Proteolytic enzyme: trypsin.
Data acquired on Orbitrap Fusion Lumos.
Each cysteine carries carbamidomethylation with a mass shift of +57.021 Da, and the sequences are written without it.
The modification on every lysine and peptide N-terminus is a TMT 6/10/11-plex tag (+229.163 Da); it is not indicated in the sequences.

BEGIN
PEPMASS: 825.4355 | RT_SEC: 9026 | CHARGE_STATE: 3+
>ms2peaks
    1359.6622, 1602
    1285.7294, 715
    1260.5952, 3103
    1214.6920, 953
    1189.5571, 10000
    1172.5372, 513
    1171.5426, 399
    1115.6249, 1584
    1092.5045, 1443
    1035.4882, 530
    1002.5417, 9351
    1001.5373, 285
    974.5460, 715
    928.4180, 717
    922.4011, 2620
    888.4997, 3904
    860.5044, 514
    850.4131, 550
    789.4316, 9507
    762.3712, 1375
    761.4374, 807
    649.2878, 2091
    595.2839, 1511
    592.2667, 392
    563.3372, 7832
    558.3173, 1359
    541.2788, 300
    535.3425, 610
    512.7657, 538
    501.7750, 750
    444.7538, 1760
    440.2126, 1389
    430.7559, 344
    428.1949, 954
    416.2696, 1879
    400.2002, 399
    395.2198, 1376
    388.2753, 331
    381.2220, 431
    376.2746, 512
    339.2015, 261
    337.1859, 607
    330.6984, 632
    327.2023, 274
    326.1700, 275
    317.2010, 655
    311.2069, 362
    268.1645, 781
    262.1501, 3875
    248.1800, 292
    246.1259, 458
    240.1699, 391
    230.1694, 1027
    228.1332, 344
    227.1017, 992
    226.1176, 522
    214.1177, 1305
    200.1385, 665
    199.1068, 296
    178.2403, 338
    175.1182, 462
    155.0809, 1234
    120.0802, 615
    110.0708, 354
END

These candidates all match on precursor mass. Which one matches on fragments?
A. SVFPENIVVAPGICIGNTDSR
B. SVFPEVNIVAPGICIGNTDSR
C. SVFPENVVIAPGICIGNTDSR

It is B, SVFPEVNIVAPGICIGNTDSR.

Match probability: 99%
Annotated peaks: y_1 at 175.1182; y_2 at 262.1501; y_5 at 592.2667; y_6 at 649.2878; y_7 at 762.3712; y_8 at 922.4011; y_9 at 1035.4882; y_10 at 1092.5045; y_11 at 1189.5571; y_11++ at 595.2839; y_12 at 1260.5952; y_13 at 1359.6622; b_1 at 317.2010; b_2 at 416.2696; b_3 at 563.3372; b_5 at 789.4316; b_6 at 888.4997; b_7 at 1002.5417; b_8 at 1115.6249; b_9 at 1214.6920; b_10 at 1285.7294; y_11-H2O at 1171.5426; y_11-NH3 at 1172.5372; a_2 at 388.2753; a_3 at 535.3425; a_5 at 761.4374; a_6 at 860.5044; a_7 at 974.5460; int. PG at 155.0809; int. PE-CO at 199.1068; int. NI-CO at 200.1385; int. VN at 214.1177; int. APG at 226.1176; int. PE at 227.1017; int. NI at 228.1332; int. VAP at 268.1645; int. PEV at 326.1700; int. VNI at 327.2023; int. APGI at 339.2015; int. PGIC at 428.1949; int. PEVN at 440.2126; int. PGICI at 541.2788; imm F at 120.0802; intact tag at 230.1694